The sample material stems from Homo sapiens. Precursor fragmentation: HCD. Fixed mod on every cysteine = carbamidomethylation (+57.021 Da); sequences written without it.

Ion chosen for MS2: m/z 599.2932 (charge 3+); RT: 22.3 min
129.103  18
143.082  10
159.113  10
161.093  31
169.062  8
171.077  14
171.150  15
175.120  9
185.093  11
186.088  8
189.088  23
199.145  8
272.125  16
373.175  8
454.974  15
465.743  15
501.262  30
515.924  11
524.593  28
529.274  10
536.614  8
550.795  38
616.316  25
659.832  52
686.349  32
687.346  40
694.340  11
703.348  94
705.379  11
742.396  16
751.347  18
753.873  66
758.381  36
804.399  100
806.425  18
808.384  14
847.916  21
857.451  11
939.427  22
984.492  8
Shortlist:
1. TSTTSSMVASAEQPRRS, confident, 99%
Mods: none | Molecular formula: C70H122N24O29S | Calculated mass: 1794.8530 Da | Error: +2.6 ppm | Explained intensity: 59% | Cleavages seen: 9 of 16 | Protein match: Protein phosphatase inhibitor 2 family member B (PPP1R2B, Q6NXS1) | Location: 19-35 | Measured neutral mass: 1794.858 Da
Fragment ions:
161.09 a2
171.08 b2-H2O
189.09 b2
272.13 b3-H2O
373.18 b4-H2O
465.74 y8^2
501.26 y9^2
550.80 y10^2
616.32 y11^2
659.83 y12^2
694.34 y13-H2O^2
703.35 y13^2
753.87 y14^2
804.40 y15^2
847.92 y16^2
984.49 y9-NH3